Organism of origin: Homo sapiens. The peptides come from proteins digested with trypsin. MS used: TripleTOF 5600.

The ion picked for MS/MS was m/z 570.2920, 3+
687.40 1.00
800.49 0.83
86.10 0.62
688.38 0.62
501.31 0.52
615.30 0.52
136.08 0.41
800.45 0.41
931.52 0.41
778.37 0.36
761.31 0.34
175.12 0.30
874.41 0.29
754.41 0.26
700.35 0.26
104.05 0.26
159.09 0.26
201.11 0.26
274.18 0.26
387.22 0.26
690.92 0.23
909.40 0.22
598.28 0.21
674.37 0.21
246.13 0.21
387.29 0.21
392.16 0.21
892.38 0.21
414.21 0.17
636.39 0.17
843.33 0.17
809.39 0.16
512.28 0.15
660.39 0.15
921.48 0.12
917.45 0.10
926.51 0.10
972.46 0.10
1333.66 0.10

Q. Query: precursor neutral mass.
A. Computed: 1707.854 Da. Method: (m/z − 1.00728) × 3.

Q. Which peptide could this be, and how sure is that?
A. C[+57.0215]LLNNYMIWNLVR
Reliability: secure, 99%

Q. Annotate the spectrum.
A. L/I immonium at 86.10 | M immonium at 104.05 | Y immonium at 136.08 | y1 at 175.12 | a2 at 246.13 | y2 at 274.18 | int(IWN) at 414.21 | y4 at 501.31 | b5-NH3 at 598.28 | b5 at 615.30 | y5 at 687.40 | b6 at 778.37 | y6 at 800.49 | b7-NH3 at 892.38 | b7 at 909.40 | y7 at 931.52